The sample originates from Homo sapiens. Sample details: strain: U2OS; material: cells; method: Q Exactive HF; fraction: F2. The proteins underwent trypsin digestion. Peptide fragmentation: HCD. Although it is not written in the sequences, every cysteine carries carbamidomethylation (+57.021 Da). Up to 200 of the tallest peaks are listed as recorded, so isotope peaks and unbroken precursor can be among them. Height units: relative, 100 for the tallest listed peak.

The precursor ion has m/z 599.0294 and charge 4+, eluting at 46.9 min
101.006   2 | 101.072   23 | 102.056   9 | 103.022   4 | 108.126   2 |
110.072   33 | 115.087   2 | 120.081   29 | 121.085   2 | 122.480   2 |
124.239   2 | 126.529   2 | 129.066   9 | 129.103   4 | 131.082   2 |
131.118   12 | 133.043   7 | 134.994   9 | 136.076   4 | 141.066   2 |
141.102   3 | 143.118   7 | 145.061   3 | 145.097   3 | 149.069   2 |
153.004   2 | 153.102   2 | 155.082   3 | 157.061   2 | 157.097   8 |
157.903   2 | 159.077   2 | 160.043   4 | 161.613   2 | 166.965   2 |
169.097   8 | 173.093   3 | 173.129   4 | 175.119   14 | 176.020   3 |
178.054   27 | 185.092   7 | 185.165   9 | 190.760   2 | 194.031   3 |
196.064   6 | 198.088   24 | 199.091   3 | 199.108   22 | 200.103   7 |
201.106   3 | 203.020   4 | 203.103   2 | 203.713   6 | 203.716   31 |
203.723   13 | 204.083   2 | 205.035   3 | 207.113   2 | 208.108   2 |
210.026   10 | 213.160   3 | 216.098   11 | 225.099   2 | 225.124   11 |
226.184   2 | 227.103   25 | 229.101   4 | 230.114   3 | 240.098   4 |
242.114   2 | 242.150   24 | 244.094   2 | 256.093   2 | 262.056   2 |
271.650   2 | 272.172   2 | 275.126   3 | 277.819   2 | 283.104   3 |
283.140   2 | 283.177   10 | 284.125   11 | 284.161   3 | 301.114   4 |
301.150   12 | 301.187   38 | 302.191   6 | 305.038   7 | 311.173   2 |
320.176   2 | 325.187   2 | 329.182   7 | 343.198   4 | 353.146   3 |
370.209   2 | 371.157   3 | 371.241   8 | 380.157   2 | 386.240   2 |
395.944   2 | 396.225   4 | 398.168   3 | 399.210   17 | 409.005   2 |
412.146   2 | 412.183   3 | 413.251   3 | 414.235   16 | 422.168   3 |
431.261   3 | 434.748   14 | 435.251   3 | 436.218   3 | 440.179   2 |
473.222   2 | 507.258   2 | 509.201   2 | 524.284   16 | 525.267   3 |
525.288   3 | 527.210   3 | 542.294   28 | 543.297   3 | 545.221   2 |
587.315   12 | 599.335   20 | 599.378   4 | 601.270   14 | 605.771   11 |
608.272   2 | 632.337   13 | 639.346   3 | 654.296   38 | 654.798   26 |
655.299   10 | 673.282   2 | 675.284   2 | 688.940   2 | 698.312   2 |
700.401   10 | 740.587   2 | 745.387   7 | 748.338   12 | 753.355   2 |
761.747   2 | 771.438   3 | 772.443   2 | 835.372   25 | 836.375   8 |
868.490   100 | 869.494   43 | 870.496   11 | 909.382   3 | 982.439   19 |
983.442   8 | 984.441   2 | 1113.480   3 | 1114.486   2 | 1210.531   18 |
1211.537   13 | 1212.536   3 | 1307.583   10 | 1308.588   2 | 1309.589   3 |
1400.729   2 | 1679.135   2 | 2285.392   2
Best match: LQTAQPEGSSSPPMFSFSDHSR, 99%
Monoisotopic mass: 2392.0754 Da; Precursor mass error: +5.5 ppm; Matched intensity: 39%; Bond coverage: 14 of 21; Taxon: Homo sapiens; Precursor neutral mass: 2392.088 Da; Residues whose order the peaks leave open: L1-Q2, E7-S11, S18-D19, H20-S21
Fragment matches: 654.296 (y11++); 110.072 (imm H); 120.081 (imm F); 542.294 (b5); 654.798 (y11++ isotope); 835.372 (y7); 242.150 (b2); 101.072 (imm Q); 982.439 (y8); 1210.531 (y10); 399.210 (y3); 414.235 (b4); 524.284 (b5-H2O); 601.270 (y5); 175.119 (y1); 1211.537 (y10 isotope); 301.150 (int. QTA); 748.338 (y6); 225.124 (b2-NH3); 605.771 (y10++); 284.125 (int. PEG); 1307.583 (y11); 655.299 (y11++ 2nd isotope); 102.056 (imm E); 983.442 (y8 isotope); 836.375 (y7 isotope); 396.225 (b4-H2O); 343.198 (b3); 543.297 (b5 isotope); 1212.536 (y10 2nd isotope); 1309.589 (y11 2nd isotope); 525.288 (b5-H2O isotope); 371.157 (int. PEGS); 1113.480 (y9); 639.346 (b6); 525.267 (b5-NH3); 412.183 (int. QPEG); 121.085 (imm F isotope); 545.221 (int. PEGSSS); 325.187 (b3-H2O); 386.240 (a4); 984.441 (y8 2nd isotope); 1308.588 (y11 isotope); 283.140 (int. QTA-H2O); 1114.486 (y9 isotope); 473.222 (int. PPMF)
Probably co-isolated: GTGLPAITDVPR (2+), giving 159.077 (b2); 216.098 (b3); 272.172 (y2); 329.182 (b4); 371.241 (y3); 587.315 (y5); 700.401 (y6); 771.438 (y7); 868.490 (y8)